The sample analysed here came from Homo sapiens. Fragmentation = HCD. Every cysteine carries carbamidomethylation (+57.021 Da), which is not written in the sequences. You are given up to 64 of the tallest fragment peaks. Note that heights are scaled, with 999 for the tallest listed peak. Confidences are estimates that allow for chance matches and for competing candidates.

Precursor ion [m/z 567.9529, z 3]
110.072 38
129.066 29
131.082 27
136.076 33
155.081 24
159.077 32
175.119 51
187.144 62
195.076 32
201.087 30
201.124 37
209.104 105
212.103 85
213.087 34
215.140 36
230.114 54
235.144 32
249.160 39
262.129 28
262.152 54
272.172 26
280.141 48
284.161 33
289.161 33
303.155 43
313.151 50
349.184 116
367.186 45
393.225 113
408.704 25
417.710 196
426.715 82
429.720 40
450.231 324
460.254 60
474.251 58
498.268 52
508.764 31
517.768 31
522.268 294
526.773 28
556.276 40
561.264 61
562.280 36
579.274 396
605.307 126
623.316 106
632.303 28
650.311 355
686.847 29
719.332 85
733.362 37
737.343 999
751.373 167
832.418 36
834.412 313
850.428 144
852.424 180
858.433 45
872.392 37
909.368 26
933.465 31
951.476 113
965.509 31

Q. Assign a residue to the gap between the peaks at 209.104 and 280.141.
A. A gap of 71.037 fits alanine (A), residue mass 71.037.

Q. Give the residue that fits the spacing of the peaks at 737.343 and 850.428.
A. The gap amounts to 113.085; the matching residue is leucine or isoleucine (L/I) at residue mass 113.084.

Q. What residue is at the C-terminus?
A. Arginine [R].

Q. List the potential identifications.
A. HAALETQTLSAETSSR 99%

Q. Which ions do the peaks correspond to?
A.
110.072 immonium H
131.082 SA-CO internal
159.077 SA internal
175.119 y1
187.144 TL-CO internal
201.087 AE internal
201.124 LS internal
209.104 b2
212.103 TQ-H2O internal
215.140 TL internal
230.114 TQ internal
262.129 b3-H2O
262.152 y2
280.141 b3
303.155 b6-H2O^2
349.184 y3
367.186 b7-H2O^2
393.225 b4
417.710 b8-H2O^2
426.715 b8^2
450.231 y4
474.251 b9-H2O^2
517.768 b10-H2O^2
522.268 b5
526.773 b10^2
561.264 y5-H2O
579.274 y5
605.307 b6-H2O
623.316 b6
632.303 y6-H2O
650.311 y6
719.332 y7-H2O
733.362 b7-H2O
737.343 y7
751.373 b7
832.418 y8-H2O
834.412 b8-H2O
850.428 y8
852.424 b8
933.465 y9-H2O
951.476 y9
965.509 b9

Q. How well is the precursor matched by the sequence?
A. The expected m/z is 567.9516, making the error +2.3 ppm.